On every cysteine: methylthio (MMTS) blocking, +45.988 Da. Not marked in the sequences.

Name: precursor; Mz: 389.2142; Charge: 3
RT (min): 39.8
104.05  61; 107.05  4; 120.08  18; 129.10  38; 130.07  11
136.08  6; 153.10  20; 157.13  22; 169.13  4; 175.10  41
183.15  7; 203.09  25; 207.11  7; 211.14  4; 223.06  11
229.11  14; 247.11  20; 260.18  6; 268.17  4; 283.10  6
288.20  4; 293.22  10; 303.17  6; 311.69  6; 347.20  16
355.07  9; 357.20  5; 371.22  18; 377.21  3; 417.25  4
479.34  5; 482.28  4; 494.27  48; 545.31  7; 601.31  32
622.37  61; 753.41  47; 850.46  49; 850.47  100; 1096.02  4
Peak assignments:
- 347.20: y(3)
- 494.27: y(4)
- 622.37: y(5)
- 311.69: y(5)^2
- 753.41: y(6)
- 377.21: y(6)^2
- 850.46: y(7)
- 482.28: y(8)^2
- 203.09: b(2)
- 303.17: y(5)-NH3^2
- 183.15: int. IP-CO
- 211.14: int. IP
- 357.20: int. PMK
- 104.05: Imm-M
- 120.08: Imm-F
Possible peptides:
  MAIPMKFTAR (90%)
Elemental formula: C52H88N14O12S2 | Mass error: +5.2 ppm | Share of listed intensity explained: 47% | Bond coverage: 6 of 9 | From protein: Vitellogenin (EOD39_12989, A0A662YPP2) | Measured neutral mass: 1164.621 Da | Order not shown by the fragments: M1-A2, T8-R10

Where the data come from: Sample organism: Acipenser baerii. The digestion used trypsin. Instrument used: Orbitrap Exploris 480.